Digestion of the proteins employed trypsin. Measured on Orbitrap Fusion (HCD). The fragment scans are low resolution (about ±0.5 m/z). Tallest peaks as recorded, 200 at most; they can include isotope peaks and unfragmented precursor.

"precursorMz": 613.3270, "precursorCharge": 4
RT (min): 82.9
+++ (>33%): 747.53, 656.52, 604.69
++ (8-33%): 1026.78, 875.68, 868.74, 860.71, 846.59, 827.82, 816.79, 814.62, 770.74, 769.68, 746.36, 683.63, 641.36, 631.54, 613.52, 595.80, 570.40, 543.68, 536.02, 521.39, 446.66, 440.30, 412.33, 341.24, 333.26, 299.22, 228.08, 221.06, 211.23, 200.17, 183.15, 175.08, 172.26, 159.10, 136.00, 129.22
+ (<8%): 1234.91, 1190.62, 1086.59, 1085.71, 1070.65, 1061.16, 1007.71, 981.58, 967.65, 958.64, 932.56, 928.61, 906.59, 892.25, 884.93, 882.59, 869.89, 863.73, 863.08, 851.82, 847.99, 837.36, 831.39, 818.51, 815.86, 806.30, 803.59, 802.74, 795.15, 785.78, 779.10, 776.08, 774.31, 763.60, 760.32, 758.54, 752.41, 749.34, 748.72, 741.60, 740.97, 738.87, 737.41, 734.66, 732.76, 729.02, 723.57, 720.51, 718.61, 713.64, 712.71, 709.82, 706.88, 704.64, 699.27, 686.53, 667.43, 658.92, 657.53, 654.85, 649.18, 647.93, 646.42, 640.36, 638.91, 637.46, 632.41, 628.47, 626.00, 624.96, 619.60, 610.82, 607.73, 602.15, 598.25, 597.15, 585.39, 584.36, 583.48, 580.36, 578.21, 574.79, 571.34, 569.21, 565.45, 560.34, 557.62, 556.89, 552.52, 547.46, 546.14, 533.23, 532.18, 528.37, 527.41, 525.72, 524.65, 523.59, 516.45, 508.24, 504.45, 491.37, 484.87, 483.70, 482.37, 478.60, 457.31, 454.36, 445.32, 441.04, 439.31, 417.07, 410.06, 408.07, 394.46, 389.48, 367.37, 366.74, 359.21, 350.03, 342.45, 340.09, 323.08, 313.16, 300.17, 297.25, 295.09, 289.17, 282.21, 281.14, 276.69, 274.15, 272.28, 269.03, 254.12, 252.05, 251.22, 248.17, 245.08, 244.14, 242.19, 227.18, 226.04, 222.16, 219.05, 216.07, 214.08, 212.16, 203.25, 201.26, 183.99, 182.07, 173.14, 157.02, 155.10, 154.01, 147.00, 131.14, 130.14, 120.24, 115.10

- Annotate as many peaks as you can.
  - 136.00: Y immonium
- 159.10: W immonium
- 175.08: y1
- 412.33: b3
- 536.02: y14+++
- 543.68: y10++
- 570.40: b5
- 571.34: b5 M+1
- 683.63: b11++ or b6
- 746.36: y13++
- 747.53: y7
- 748.72: y7 M+1
- 846.59: b7
- 875.68: y8
- 1085.71: y10
- 1086.59: y10 M+1

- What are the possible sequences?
  KWPTGIYLGWYPIKDVSGVDR
Probability: 0.99

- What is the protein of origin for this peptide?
  Ribosomal RNA large subunit methyltransferase J (rlmJ, A0A1S1P1U8), residues 187 to 207.

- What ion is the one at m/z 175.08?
  Assignment for m/z 175.08: y1, i.e. the last residue (R), charge 1+.

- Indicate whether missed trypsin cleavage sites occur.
  Yes, 2; the enzyme did not cut after K1 and K14.